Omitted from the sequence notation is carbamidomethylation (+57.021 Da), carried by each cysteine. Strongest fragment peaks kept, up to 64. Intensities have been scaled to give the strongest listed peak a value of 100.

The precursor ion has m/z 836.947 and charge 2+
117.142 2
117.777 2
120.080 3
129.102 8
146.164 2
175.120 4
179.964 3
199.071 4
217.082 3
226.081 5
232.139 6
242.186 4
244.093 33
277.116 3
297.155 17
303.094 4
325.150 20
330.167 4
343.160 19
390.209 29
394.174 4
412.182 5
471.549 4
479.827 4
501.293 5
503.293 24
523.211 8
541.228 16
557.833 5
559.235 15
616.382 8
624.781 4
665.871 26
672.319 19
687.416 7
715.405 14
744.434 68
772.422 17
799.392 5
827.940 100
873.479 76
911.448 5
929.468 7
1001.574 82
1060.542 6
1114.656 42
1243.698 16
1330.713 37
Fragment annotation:
- y1, 175.12
- y2, 232.14
- y4, 390.21
- y5, 503.29
- y6, 616.38
- y7, 687.42
- y8, 744.43
- y9, 873.48
- y10, 1001.57
- y10++, 501.29
- y11, 1114.66
- y11++, 557.83
- y12, 1243.70
- y13++, 665.87
- y14++, 715.41
- y15++, 772.42
- b2, 244.09
- b3, 343.16
- b5, 559.24
- b6, 672.32
- b8, 929.47
- b2-H2O, 226.08
- b3-H2O, 325.15
- b4-H2O, 412.18
- b5-H2O, 541.23
- b8-H2O, 911.45
- p-H2O++, 827.94
- internal-SE-H2O, 199.07
- internal-SE, 217.08
- internal-LK, 242.19
- internal-SEL, 330.17
Candidate: ENVSELKEGAILGTGR (prob. 99%)
Modifications: none; Monoisotopic mass: 1671.8792 Da; Bond coverage: 14 of 15; From protein: Cell division cycle-associated protein 3 (CDCA3, Q99618); Protein positions: 226-241; Taxon: Homo sapiens; Measured neutral mass: 1671.879 Da; Residues the ladder does not order: G13-T14

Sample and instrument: Organism(s): Homo sapiens. Fragmentation mode: HCD.